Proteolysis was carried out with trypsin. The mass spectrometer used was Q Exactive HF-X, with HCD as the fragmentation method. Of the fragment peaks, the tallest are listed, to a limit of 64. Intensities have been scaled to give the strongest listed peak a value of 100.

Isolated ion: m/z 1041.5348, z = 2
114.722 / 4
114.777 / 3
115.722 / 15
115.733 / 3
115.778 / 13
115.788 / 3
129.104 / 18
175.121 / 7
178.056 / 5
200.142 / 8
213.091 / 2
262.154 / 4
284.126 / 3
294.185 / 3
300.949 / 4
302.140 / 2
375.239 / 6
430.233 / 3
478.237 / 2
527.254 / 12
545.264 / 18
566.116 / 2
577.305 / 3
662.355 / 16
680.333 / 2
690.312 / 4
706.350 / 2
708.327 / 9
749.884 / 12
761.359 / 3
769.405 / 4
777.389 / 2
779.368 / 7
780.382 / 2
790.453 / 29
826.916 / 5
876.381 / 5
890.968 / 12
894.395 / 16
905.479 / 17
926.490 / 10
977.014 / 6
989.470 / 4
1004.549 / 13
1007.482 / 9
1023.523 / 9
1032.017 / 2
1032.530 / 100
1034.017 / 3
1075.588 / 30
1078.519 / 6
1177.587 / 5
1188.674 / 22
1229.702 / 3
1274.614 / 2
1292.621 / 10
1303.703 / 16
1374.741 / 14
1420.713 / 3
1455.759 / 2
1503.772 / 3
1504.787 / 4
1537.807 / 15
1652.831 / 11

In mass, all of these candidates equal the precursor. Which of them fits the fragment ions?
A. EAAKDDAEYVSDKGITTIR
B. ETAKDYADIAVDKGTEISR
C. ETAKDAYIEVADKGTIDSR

(B)

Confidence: 0.99
Annotated peaks: {"precursor-18^2": 1032.530, "y10": 1075.588, "y7": 790.453, "y11": 1188.674, "b5": 545.264, "y8": 905.479, "b8": 894.395, "y6": 662.355, "y12": 1303.703, "y14": 1537.807, "y13": 1374.741, "y9": 1004.549, "y16^2": 890.968, "b5-18": 527.254, "y15": 1652.831, "y17^2": 926.490, "b12": 1292.621, "b9": 1007.482, "b6": 708.327, "internal AK": 200.142, "y1": 175.121, "b7": 779.368, "y3": 375.239, "b10": 1078.519, "y18^2": 977.014, "b11": 1177.587, "b8-18": 876.381, "y15^2": 826.916, "y14^2": 769.405, "b9-18": 989.470, "y2": 262.154, "b6-18": 690.312, "b3-18": 284.126, "b7-18": 761.359, "b13": 1420.713, "b4": 430.233, "internal AKDY": 478.237, "a6": 680.333, "b3": 302.140, "b12-18": 1274.614, "b2-18": 213.091}